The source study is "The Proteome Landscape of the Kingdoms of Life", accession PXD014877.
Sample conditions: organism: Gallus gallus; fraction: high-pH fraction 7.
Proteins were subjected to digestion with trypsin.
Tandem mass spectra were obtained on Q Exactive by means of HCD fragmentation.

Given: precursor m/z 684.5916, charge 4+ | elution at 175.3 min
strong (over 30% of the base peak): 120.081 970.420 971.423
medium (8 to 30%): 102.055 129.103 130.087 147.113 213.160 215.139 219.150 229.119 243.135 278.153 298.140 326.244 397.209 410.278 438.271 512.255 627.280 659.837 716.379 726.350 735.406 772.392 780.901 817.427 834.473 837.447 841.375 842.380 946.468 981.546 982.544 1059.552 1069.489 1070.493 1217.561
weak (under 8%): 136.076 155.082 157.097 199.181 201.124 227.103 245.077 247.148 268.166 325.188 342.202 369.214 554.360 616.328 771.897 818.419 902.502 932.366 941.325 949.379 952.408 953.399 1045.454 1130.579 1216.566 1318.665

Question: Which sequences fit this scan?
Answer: GVDNTFADELIELSTALEHQEYIK (almost certain, 99%)

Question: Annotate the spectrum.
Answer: 147.113 [y1]; 817.427 [y6]; 946.468 [y7]; 1059.552 [y8]; 1130.579 [y9]; 616.328 [y10++]; 1318.665 [y11]; 659.837 [y11++]; 716.379 [y12++]; 780.901 [y13++]; 837.447 [y14++]; 157.097 [b2]; 130.087 [y1-NH3]; 771.897 [y13-H2O++]; 772.392 [y13-NH3++]; 932.366 [b9-NH3]; 1045.454 [b10-NH3]; 129.103 [a2]; 102.055 [E immonium]; 120.081 [F immonium]; 136.076 [Y immonium]
Probably mixed in: GPLGIPEAVFVEDVDSFMK, charge 3, m/z 684.01; its peaks: 155.082 [b2]; 268.166 [b3]; 278.153 [y2]; 325.188 [b4]; 438.271 [b5]; 512.255 [y4]; 627.280 [y5]; 726.350 [y6]; 735.406 [b8]; 834.473 [b9]; 841.375 [y7]; 970.420 [y8]; 981.546 [b10]; 1069.489 [y9]; 1216.566 [y10]